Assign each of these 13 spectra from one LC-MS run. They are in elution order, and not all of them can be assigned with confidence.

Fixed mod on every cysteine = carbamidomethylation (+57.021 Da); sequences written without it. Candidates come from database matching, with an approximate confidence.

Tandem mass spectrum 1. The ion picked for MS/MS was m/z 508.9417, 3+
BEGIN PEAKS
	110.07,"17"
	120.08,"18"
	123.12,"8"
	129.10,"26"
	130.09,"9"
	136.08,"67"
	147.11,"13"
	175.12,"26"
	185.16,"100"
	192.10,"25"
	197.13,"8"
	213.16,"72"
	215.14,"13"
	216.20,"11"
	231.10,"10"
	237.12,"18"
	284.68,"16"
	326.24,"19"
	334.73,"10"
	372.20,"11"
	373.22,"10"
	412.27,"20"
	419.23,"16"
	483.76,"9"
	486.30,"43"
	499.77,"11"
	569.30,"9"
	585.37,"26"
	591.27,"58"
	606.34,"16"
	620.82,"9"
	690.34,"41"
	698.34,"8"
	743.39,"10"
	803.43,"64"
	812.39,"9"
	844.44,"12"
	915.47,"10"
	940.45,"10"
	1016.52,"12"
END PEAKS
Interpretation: [+42.0106]-RLQEENQVITPR
Conf.: medium, 65%
Close rivals: -
Assigned peaks:
175.12 → y1
373.22 → y3
486.30 → y4
585.37 → y5
569.30 → b4
698.34 → b5
812.39 → b6
940.45 → b7

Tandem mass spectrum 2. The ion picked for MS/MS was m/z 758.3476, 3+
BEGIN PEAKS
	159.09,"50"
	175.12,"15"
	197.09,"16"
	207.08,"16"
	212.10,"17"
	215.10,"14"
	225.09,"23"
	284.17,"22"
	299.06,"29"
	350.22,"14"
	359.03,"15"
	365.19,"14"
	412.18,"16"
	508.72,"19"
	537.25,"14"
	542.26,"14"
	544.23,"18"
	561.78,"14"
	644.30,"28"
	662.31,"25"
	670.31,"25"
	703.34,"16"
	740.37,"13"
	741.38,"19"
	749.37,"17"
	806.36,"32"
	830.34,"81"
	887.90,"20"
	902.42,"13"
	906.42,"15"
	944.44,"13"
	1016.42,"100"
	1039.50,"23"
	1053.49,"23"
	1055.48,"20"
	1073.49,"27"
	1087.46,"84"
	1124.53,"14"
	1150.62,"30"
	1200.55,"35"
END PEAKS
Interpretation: [+42.0106]-EAQKYPNAELAWCQEEHK
Conf.: medium, 75%
Close rivals: -
Assigned peaks:
284.17 → y2
542.26 → y4
670.31 → y5
830.34 → y6
1016.42 → y7
508.72 → y7 2+
1087.46 → y8
544.23 → y8 2+
1200.55 → y9
806.36 → y13 2+
887.90 → y14 2+
662.31 → b5
944.44 → b8
1073.49 → b9
537.25 → b9 2+
225.09 → b2-H2O
644.30 → b5-H2O
1055.48 → b9-H2O
215.10 → a2
212.10 → internal PN
412.18 → internal PNAE
159.09 → Imm-W

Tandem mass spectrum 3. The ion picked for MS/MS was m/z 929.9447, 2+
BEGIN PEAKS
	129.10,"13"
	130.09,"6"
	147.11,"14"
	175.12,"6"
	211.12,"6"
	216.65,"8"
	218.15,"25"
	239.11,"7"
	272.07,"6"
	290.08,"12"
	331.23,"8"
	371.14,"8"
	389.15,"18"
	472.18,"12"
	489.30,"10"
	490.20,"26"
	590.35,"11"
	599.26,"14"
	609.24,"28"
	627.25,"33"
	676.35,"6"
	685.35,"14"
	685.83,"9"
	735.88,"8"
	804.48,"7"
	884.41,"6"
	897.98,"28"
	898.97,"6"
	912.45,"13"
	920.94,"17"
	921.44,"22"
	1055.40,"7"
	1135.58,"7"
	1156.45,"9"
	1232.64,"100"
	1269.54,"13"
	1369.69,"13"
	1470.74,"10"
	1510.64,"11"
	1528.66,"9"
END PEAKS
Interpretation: [+27.9949]-CTVTHPESDTLTGTIAK
Conf.: medium, 80%
Close rivals: CT[+27.9949]VTHPESDTLTGTIAK, very low, 5%
The peaks do not settle the modification site.
Assigned peaks (top candidate):
147.11 → y1
218.15 → y2
331.23 → y3
489.30 → y5
590.35 → y6
804.48 → y8
1135.58 → y11
1232.64 → y12
1369.69 → y13
685.35 → y13 2+
1470.74 → y14
735.88 → y14 2+
290.08 → b2
389.15 → b3
490.20 → b4
627.25 → b5
1156.45 → b10
1269.54 → b11
1528.66 → b14
129.10 → y1-H2O
130.09 → y1-NH3
676.35 → y13-H2O 2+
272.07 → b2-H2O
371.14 → b3-H2O
472.18 → b4-H2O
609.24 → b5-H2O
1510.64 → b14-H2O
599.26 → a5
920.94 → parent-H2O 2+
211.12 → internal TH-CO
239.11 → internal TH
921.44 → parent-H2O 2+ isotope

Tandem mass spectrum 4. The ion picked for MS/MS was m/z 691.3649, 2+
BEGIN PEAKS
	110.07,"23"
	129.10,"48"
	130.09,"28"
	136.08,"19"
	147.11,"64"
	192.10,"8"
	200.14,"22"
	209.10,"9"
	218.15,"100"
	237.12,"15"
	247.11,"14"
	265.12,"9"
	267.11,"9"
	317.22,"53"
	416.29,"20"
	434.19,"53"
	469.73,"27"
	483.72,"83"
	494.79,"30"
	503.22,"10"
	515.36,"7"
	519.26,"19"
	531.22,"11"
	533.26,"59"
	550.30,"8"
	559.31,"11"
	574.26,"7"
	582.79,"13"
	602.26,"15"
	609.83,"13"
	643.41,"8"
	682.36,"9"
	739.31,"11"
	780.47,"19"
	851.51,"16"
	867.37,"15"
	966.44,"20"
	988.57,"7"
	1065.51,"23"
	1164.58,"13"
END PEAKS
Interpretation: YTEHAHQVVVAK
Conf.: high, 99%
Close rivals: -
Formula: C62H96N18O18
Calculated mass: 1380.7150 Da
Cleavages seen: 11 of 11
From protein: WD repeat-containing protein 1 (Wdr1, O88342)
Termini: one end was not made by the enzyme
Assigned peaks:
147.11 → y1
218.15 → y2
317.22 → y3
416.29 → y4
515.36 → y5
643.41 → y6
780.47 → y7
851.51 → y8
988.57 → y9
494.79 → y9 2+
559.31 → y10 2+
609.83 → y11 2+
265.12 → b2
531.22 → b4
602.26 → b5
739.31 → b6
867.37 → b7
434.19 → b7 2+
966.44 → b8
483.72 → b8 2+
1065.51 → b9
533.26 → b9 2+
1164.58 → b10
582.79 → b10 2+
129.10 → y1-H2O
130.09 → y1-NH3
200.14 → y2-H2O
550.30 → y10-H2O 2+
247.11 → b2-H2O
237.12 → a2
503.22 → a4
574.26 → a5
682.36 → parent-H2O 2+
209.10 → internal HA
267.11 → internal EH
110.07 → Imm-H
136.08 → Imm-Y

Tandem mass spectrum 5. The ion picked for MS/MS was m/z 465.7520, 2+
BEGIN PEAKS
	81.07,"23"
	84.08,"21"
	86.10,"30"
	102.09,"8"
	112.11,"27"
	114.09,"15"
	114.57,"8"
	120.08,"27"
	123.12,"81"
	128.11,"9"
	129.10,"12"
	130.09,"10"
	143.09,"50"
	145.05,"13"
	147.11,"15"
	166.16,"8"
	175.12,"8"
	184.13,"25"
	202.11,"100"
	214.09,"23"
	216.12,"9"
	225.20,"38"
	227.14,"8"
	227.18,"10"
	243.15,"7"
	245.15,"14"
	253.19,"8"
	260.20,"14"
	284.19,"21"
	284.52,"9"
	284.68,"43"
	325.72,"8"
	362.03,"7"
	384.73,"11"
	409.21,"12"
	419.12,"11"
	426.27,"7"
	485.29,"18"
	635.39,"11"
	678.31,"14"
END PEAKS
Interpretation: [+26.0157]-LLCEELK
Conf.: very low, 15%
Close rivals: [+26.0157]-LICEELK, very low, 15%
The I/L forms fit the peaks equally well.
Assigned peaks (top candidate):
147.11 → y1
260.20 → y2
678.31 → y5
253.19 → b2
129.10 → y1-H2O
130.09 → y1-NH3
112.11 → a1
225.20 → a2
84.08 → Imm-K-NH3
86.10 → Imm-L/I

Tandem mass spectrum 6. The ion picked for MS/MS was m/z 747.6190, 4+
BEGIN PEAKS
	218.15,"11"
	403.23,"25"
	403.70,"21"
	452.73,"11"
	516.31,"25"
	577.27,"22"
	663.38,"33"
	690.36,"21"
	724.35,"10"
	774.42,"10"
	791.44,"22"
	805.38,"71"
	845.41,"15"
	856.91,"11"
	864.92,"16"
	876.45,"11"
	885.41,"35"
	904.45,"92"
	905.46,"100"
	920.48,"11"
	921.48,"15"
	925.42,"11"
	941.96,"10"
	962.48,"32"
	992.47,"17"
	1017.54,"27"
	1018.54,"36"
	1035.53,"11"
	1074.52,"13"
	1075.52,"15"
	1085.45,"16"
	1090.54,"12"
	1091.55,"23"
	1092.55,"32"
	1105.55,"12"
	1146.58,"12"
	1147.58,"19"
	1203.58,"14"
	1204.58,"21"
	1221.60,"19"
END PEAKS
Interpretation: EPYSGPTLFLLGGN[+0.9840]STYVQPSHHSEIR
Conf.: medium, 80%
Close rivals: -
Assigned peaks:
962.48 → y8
1090.54 → y9
856.91 → y15 2+
885.41 → y16 2+
941.96 → y17 2+
845.41 → b8
992.47 → b9
1105.55 → b10

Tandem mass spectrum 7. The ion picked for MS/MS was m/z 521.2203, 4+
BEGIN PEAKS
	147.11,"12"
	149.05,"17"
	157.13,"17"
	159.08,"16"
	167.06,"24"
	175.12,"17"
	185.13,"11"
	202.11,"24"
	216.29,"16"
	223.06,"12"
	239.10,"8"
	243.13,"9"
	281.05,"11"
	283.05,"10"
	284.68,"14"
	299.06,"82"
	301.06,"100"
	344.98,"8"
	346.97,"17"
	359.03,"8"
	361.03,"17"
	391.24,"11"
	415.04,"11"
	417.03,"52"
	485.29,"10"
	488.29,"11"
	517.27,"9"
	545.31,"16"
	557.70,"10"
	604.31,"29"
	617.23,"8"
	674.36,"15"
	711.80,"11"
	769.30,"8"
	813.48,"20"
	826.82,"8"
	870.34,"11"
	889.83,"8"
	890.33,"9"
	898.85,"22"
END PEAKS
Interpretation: LATGSDDNCAAFFEGPPFK with a calcium ion in place of two protons (+37.947 Da) (unlocalised)
Conf.: fairly high, 90%
Close rivals: -
From protein: WD repeat-containing protein 1 (Wdr1, O88342)
Assigned peaks:
147.11 → y1
391.24 → y3
488.29 → y4
545.31 → y5
674.36 → y6
769.30 → y13 2+
826.82 → y14 2+
870.34 → y15 2+
898.85 → y16 2+
185.13 → b2
889.83 → y16-H2O 2+
890.33 → y16-NH3 2+
157.13 → a2

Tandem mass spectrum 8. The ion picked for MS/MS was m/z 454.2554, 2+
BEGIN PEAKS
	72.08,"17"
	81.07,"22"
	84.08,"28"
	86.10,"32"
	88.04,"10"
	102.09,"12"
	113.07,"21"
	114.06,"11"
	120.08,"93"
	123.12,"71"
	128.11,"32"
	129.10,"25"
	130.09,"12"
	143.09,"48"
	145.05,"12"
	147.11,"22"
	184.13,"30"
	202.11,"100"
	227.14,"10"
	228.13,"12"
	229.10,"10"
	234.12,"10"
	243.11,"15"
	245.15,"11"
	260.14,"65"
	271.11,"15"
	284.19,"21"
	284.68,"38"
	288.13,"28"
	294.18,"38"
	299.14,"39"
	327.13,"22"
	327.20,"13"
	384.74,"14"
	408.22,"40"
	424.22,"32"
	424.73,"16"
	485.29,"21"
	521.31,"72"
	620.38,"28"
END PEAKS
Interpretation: [+26.0157]-NFVINFK
Conf.: medium, 80%
Close rivals: -
Assigned peaks:
147.11 → y1
294.18 → y2
408.22 → y3
521.31 → y4
620.38 → y5
288.13 → b2
129.10 → y1-H2O
130.09 → y1-NH3
271.11 → b2-NH3
113.07 → a1
260.14 → a2
228.13 → internal IN
72.08 → Imm-V
84.08 → Imm-K-NH3
86.10 → Imm-L/I
120.08 → Imm-F

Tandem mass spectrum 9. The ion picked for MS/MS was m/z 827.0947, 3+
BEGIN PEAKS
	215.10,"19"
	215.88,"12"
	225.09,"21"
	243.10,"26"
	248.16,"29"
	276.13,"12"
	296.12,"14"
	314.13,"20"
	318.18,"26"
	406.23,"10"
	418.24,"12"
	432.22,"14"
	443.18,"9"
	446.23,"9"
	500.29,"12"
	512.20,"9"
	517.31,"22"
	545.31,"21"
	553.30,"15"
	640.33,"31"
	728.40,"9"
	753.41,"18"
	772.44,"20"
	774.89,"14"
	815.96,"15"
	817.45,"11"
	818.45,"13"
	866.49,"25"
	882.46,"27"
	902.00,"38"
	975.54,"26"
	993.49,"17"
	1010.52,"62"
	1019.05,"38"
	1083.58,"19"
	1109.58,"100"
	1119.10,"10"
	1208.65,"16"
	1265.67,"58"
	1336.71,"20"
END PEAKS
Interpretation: [+42.0106]-EAAESFATSPLSYRPVAIALDTK
Conf.: very low, 30%
Close rivals: -
Assigned peaks:
248.16 → y2
772.44 → y14 2+
815.96 → y15 2+
866.49 → y16 2+
902.00 → y17 2+
975.54 → y18 2+
1019.05 → y19 2+
1083.58 → y20 2+
1119.10 → y21 2+
243.10 → b2
314.13 → b3
443.18 → b4
225.09 → b2-H2O
296.12 → b3-H2O
512.20 → b5-H2O
993.49 → b19-H2O 2+
215.10 → a2

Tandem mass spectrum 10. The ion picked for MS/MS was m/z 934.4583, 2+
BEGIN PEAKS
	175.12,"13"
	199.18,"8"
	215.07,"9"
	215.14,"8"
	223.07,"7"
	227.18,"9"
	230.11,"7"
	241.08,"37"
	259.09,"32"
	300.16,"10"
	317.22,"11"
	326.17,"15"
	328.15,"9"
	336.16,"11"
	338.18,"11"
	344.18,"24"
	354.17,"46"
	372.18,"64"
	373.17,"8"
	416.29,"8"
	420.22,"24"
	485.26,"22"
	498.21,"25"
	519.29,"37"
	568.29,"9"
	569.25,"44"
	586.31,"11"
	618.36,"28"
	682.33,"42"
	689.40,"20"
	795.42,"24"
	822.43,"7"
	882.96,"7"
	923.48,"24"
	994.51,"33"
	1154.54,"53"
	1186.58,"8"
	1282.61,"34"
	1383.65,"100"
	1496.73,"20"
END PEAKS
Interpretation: [+42.0106]-DTLITQCAQILACYR
Conf.: fairly high, 85%
Close rivals: -
Formula: C79H130N22O26S2
Calculated mass: 1866.8968 Da
Cleavages seen: 13 of 14
From protein: SEC24 homolog C, COPII coat complex component (Sec24c, G3X972)
Assigned peaks:
175.12 → y1
338.18 → y2
498.21 → y3
569.25 → y4
682.33 → y5
795.42 → y6
923.48 → y7
994.51 → y8
1154.54 → y9
1282.61 → y10
1383.65 → y11
1496.73 → y12
259.09 → b2
372.18 → b3
485.26 → b4
586.31 → b5
1186.58 → b10
241.08 → b2-H2O
354.17 → b3-H2O
568.29 → b5-H2O
344.18 → a3
199.18 → internal LI-CO
215.14 → internal TL
227.18 → internal LI
230.11 → internal TQ

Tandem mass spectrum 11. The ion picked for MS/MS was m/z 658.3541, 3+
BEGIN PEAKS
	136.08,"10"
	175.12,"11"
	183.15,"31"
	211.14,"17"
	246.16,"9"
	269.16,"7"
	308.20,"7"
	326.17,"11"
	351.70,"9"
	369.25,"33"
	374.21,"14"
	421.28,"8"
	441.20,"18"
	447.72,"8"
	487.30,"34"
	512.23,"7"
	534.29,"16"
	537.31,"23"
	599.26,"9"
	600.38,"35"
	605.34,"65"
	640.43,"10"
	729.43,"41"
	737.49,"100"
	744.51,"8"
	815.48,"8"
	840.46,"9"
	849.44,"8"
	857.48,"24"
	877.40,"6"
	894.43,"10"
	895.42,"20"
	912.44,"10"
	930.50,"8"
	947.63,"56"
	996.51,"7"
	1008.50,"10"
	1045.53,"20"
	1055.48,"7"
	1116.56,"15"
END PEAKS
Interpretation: [+42.0106]-HLLQAPLDDAQEILQAR
Conf.: medium, 70%
Close rivals: -
Assigned peaks:
175.12 → y1
246.16 → y2
374.21 → y3
487.30 → y4
600.38 → y5
729.43 → y6
857.48 → y7
605.34 → b5
351.70 → b6 2+
815.48 → b7
930.50 → b8
1045.53 → b9
1116.56 → b10
840.46 → y7-NH3
183.15 → internal PL-CO
211.14 → internal PL
326.17 → internal PLD
441.20 → internal PLDD
512.23 → internal PLDDA

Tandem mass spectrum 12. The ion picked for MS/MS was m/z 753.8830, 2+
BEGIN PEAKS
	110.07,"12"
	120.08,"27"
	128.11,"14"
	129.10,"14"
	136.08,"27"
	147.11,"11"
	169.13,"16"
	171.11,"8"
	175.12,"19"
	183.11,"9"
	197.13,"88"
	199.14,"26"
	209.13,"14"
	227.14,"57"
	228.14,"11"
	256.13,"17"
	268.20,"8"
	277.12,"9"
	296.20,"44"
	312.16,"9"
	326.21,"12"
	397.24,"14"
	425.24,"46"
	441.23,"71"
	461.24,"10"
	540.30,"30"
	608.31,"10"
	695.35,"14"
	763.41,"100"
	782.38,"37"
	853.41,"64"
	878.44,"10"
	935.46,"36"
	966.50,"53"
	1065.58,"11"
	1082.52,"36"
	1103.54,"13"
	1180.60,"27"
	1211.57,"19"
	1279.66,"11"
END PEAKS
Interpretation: [+26.0157]-LGVEFGDPASSVFR
Conf.: fairly high, 85%
Close rivals: -
Calculated mass: 1505.7514 Da
Cleavages seen: 7 of 13
From protein: 2',5'-phosphodiesterase 12 (Pde12, Q3TIU4)
Assigned peaks:
175.12 → y1
763.41 → y7
878.44 → y8
935.46 → y9
1082.52 → y10
1211.57 → y11
197.13 → b2
296.20 → b3
425.24 → b4
169.13 → a2
268.20 → a3
397.24 → a4
256.13 → internal PAS
277.12 → internal EF
120.08 → Imm-F

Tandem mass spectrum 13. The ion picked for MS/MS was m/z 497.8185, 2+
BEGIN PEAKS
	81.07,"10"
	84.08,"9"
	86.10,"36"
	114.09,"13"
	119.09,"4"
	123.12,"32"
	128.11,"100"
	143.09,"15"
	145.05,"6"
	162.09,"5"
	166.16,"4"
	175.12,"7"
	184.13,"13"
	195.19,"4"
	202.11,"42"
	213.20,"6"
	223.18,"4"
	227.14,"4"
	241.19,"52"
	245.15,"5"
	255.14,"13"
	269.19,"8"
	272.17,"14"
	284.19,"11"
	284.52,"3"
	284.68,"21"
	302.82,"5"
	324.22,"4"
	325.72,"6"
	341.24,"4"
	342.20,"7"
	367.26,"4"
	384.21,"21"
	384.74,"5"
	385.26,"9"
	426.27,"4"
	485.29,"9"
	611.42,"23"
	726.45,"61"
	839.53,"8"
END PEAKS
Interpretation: [+42.0106]-IIDLIIPR
Conf.: fairly high, 85%
Close rivals: -
Formula: C47H83N11O12
Calculated mass: 993.6223 Da
Cleavages seen: 5 of 7
From protein: Delta-1-pyrroline-5-carboxylate synthase (Aldh18a1, Q9Z110)
Assigned peaks:
175.12 → y1
272.17 → y2
611.42 → y5
726.45 → y6
839.53 → y7
269.19 → b2
384.21 → b3
255.14 → y2-NH3
128.11 → a1
241.19 → a2
342.20 → internal IDL
86.10 → Imm-L/I

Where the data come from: The origin of the sample is Mus musculus. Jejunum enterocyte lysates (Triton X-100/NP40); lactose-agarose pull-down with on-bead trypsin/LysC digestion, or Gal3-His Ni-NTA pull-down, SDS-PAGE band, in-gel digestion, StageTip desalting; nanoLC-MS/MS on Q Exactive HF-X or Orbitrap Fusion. The sample: strain: C57BL/6; material: jejunum enterocytes. Digest: trypsin. Fragmentation: HCD.